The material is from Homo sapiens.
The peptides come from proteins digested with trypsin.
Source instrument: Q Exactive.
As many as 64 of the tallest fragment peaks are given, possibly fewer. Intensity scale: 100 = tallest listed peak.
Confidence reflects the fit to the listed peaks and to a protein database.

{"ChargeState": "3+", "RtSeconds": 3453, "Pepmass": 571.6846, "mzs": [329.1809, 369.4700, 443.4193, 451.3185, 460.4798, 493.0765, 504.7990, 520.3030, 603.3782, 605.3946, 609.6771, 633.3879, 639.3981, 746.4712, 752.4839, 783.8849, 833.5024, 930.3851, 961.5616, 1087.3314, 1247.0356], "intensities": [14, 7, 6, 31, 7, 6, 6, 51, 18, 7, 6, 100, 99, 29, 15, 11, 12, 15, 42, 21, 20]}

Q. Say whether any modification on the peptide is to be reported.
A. Yes, the peptide has a TMTpro tag on the N-terminus and a TMTpro tag on K10.

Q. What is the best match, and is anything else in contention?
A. (tmtpro)-NTLLSQISTK(tmtpro)
Match confidence: 0.99
Lower-ranked matches: none

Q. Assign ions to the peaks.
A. 329.18 = int LSQ, 451.32 = y1, 520.30 = b2, 605.39 = a3, 633.39 = b3, 639.40 = y3, 746.47 = b4, 752.48 = y4, 833.50 = b5, 961.56 = b6

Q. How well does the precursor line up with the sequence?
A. Calculation gives m/z 571.6849, hence an error of -0.6 ppm.

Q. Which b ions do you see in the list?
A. b2, b3, b4, b5 and b6.

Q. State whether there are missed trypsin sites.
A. None were missed.